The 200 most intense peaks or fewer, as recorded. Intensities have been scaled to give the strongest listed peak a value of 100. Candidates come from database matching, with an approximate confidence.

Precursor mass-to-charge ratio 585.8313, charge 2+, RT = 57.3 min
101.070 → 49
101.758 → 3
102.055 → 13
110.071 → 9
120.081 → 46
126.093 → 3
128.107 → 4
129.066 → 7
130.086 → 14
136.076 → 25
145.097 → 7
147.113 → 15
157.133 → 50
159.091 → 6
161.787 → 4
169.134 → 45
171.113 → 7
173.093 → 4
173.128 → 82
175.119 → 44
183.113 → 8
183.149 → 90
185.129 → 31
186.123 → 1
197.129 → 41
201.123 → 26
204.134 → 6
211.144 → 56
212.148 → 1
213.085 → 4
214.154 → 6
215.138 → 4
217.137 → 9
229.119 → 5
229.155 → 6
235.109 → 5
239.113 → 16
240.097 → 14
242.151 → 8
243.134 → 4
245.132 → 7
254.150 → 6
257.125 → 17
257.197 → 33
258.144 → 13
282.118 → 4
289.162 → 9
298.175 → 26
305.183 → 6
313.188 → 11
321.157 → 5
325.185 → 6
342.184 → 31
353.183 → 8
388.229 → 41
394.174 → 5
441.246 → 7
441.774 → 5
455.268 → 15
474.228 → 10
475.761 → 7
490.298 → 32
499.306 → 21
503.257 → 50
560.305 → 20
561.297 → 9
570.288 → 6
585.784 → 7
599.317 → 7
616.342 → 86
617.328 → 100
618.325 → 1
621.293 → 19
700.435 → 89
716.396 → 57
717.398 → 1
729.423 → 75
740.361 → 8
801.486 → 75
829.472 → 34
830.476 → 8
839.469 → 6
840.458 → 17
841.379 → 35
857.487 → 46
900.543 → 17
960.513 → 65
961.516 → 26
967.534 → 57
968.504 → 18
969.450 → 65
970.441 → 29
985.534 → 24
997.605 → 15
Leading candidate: PIMLVGPTGTGK
Posterior probability: 98%
Modifications: none; Formula: C52H91N13O15S; Monoisotopic mass: 1169.6478 Da; Protein's organism: Drosophila melanogaster; Residues whose order the peaks leave open: P1-I2, P7-G9
Annotated peaks: y1-NH3 at 130.086 | y1 at 147.113 | a2 at 183.149 | y2-H2O at 186.123 | y2 at 204.134 | b2 at 211.144 | b2 isotope at 212.148 | internal VGP at 254.150 | y3 at 305.183 | b3 at 342.184 | b4 at 455.268 | y6 at 560.305 | y7-H2O at 599.317 | y7 at 617.328 | y7 isotope at 618.325 | y8 at 716.396 | y8 isotope at 717.398 | y9 at 829.472 | y9 isotope at 830.476 | y10 at 960.513 | y10 isotope at 961.516 | b10 at 967.534

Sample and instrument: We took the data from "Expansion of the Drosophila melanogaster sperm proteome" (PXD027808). Source species: Drosophila melanogaster. The sample: strain: w1118; material: sperm from seminal vesicles; time: 7 days old; medium: cornmeal medium. Proteins were proteolysed with trypsin. Note that the instrument was Q Exactive.